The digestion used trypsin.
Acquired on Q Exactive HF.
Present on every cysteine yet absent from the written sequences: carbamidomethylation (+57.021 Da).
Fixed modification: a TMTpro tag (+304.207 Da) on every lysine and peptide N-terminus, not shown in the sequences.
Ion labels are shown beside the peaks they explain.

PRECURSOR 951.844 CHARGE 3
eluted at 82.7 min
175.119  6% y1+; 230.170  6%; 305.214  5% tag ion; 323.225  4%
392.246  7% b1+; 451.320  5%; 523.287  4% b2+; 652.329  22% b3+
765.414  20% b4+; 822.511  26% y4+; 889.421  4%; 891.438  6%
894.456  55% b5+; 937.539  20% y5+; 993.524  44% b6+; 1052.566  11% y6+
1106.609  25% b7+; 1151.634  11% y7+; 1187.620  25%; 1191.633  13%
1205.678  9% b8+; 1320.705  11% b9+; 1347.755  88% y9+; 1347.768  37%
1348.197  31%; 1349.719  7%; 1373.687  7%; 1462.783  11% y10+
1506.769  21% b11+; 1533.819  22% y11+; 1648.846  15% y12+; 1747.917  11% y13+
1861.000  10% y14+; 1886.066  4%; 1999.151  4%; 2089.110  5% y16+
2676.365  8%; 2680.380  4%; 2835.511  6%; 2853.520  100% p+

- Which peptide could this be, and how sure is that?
  SMEIEVLVDADPVVDN(+0.98)SQKR (0.99)